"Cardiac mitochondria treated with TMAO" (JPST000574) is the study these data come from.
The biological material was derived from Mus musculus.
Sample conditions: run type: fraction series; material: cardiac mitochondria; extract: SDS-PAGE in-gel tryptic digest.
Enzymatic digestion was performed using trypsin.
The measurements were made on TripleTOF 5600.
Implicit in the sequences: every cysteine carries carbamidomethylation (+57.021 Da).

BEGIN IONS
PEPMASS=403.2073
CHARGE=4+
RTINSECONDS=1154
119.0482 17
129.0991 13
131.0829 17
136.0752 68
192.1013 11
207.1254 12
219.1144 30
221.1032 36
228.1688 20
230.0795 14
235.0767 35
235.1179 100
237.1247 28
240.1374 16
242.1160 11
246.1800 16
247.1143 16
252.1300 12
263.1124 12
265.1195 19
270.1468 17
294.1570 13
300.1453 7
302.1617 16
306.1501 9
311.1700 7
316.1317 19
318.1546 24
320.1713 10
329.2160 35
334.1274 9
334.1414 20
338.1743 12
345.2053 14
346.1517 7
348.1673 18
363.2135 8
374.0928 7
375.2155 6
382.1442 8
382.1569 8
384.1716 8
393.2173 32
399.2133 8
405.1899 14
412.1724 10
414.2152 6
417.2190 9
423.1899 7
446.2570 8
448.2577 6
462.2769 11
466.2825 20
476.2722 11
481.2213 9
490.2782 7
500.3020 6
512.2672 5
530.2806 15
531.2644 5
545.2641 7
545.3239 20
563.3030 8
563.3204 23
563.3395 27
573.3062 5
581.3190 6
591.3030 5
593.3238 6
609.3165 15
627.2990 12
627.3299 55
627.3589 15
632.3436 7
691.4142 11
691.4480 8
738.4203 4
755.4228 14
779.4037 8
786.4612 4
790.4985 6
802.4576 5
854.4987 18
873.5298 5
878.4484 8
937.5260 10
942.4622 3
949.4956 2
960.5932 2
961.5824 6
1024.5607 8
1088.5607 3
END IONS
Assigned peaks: 246.1800 = y2 | 393.2173 = y3 | 530.2806 = y4 | 627.3299 = y5 | 755.4228 = y6 | 854.4987 = y7 | 1088.5607 = y9 | 265.1195 = b2 | 423.1899 = b4 | 512.2672 = y4-H2O | 790.4985 = y7-CH4SO | 937.5260 = y8-CH4SO | 1024.5607 = y9-CH4SO | 334.1414 = b3-H2O | 237.1247 = a2 | 363.2135 = internal-KPH | 382.1569 = internal-PHM[Oxidation] | 384.1716 = internal-HM[Oxidation]V | 481.2213 = internal-PHM[Oxidation]V | 136.0752 = immonium Y
Top hit: YTSAVSM[Oxidation]VKPHM[Oxidation]VK (prob. 99%)
Mods: oxidation on M7 and oxidation on M12
Theoretical neutral mass: 1608.8004 Da
Mass error: -0.2 ppm
Bonds covered: 9 of 13
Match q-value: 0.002
Protein match: Coenzyme Q-binding protein COQ10 homolog B, mitochondrial (Coq10a, E9Q3H6)
Protein positions: 157-170
Organism: Mus musculus